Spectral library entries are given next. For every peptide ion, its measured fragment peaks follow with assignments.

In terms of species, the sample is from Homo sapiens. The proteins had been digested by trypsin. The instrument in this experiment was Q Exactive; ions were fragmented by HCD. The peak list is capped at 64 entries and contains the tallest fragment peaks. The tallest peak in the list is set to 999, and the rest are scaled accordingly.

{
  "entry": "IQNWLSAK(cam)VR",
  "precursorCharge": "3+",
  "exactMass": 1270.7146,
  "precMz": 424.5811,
  "mz": [110.072,116.071,120.081,129.067,129.103,130.066,130.087,131.118,136.076,143.082,143.118,145.061,147.113,159.092,161.092,169.098,171.077,173.129,175.120,185.129,189.087,197.129,198.129,201.124,207.114,215.139,223.109,225.099,225.124,226.083,235.108,240.135,241.118,242.150,243.109,259.104,260.198,272.177,273.135,274.189,277.115,283.202,288.204,300.121,301.129,307.185,309.191,325.195,336.192,354.204,384.167,412.163,414.215,417.288,459.307,530.348,531.336,570.818,571.316,617.375,641.401,659.411,730.461,916.542],
  "int": [144,124,470,57,269,115,209,168,215,119,86,56,286,274,117,72,124,91,297,69,86,141,59,104,317,66,147,57,142,59,247,70,70,156,92,84,191,73,269,98,90,88,86,56,132,68,87,69,68,134,66,110,62,59,122,290,70,94,149,999,78,178,461,106],
  "ann": ["","","","","","","","","","","","","","imm(W)","","","","","y1","","","","","","","","","","b2-NH3","","","","","b2","","","","","","y2","","","","","","","y5++","","","","","","int. NWL","","y3","y4","","y9-H2O++","y9-NH3++","y5","","","y6","y7"]
}
Match confidence: good